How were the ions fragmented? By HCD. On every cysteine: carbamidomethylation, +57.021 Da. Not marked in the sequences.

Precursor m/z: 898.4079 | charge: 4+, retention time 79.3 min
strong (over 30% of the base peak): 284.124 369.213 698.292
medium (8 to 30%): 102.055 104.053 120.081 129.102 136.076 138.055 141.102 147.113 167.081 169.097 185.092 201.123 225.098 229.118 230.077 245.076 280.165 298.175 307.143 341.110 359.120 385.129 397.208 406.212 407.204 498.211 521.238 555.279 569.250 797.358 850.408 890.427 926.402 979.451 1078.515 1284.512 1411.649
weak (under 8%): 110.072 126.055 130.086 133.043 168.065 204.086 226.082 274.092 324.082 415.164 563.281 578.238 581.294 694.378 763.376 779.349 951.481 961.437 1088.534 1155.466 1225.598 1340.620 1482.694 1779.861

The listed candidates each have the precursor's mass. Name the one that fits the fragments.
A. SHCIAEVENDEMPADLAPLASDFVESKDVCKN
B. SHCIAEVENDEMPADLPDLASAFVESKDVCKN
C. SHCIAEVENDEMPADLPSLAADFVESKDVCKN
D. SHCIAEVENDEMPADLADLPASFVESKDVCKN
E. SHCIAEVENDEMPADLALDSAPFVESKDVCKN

Answer: C
Matches (b and y ions) = 19 for A, 18 for B, 21 for C, 18 for D and 18 for E.

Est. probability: 99%
Explained peaks: 102.055 (immonium E); 104.053 (immonium M); 110.072 (immonium H); 120.081 (immonium F); 133.043 (immonium C(cam)); 141.102 (int. PA-CO); 167.081 (int. PS-H2O); 169.097 (int. PA); 185.092 (int. PS); 201.123 (int. SL); 225.098 (b2); 229.118 (int. EV); 230.077 (int. ND); 245.076 (int. DE); 280.165 (int. LPS-H2O); 284.124 (int. PAD); 298.175 (int. LPS); 341.110 (int. END-H2O); 359.120 (int. END); 369.213 (int. PSLA); 385.129 (b3); 397.208 (int. PADL); 415.164 (int. MPAD); 498.211 (b4); 555.279 (int. PSLAAD); 569.250 (b5); 578.238 (b10++); 581.294 (int. PADLPS); 698.292 (b6); 763.376 (y6); 779.349 (b7-H2O); 797.358 (b7); 850.408 (y7); 890.427 (y16++); 926.402 (b8); 961.437 (y8-H2O); 979.451 (y8); 1078.515 (y9); 1088.534 (y20++); 1155.466 (b10); 1225.598 (y10); 1284.512 (b11); 1340.620 (y11); 1411.649 (y12); 1482.694 (y13); 1779.861 (y16)